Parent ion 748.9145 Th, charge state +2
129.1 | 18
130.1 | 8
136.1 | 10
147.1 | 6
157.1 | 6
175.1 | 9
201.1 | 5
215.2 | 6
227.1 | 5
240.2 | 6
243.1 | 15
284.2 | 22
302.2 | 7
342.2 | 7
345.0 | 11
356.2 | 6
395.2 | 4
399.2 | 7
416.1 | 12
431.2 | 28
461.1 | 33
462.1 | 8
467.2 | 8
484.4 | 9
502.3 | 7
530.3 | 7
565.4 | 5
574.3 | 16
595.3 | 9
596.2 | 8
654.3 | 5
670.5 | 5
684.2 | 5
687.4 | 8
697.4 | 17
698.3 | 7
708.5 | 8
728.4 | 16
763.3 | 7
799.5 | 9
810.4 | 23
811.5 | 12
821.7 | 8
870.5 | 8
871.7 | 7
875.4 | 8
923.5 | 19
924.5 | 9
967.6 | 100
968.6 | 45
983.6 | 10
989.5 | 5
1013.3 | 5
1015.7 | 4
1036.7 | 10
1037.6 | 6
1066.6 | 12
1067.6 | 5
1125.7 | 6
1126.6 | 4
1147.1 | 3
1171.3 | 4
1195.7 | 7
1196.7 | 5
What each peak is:
m/z 147.1: y1 +K
m/z 728.4: y6
m/z 799.5: y7 +A
m/z 870.5: y8 +A
m/z 967.6: y9 +P
m/z 1066.6: y10 +V
m/z 1195.7: y11 +E
m/z 302.2: b3 +STI
m/z 431.2: b4 +E
m/z 530.3: b5 +V
m/z 698.3: b7 +PA
m/z 129.1: y1-H2O
m/z 243.1: y2-NH3
m/z 356.2: y3-NH3
m/z 284.2: b3-H2O
m/z 670.5: a7
m/z 484.4: y9++ or y4-H2O
m/z 968.6: y9 isotope
m/z 1067.6: y10 isotope
m/z 1196.7: y11 isotope
Candidates: {"STIEVPAAPEEILK": "very strong"}
PTMs: none
Precursor mass error: +0.7 ppm
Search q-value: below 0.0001
Protein: Rho GTPase-activating protein 7 (Dlc1, Q9R0Z9)
Location: 934-947
Species: Mus musculus
Neutral mass: 1495.814 Da
Order taken from the database: S1-I3, P9-L13

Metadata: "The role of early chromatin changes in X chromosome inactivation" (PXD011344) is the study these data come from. Species: Mus musculus. The sample: strain: TX1072 female embryonic stem cell line or derived clone; material: embryonic stem cell nuclear extract; extract: anti-FLAG immunoprecipitation, on-bead digest. Digested with trypsin. Peptides were fragmented with HCD and the spectra were recorded on Orbitrap Fusion. Fragment tolerance: 0.5 m/z.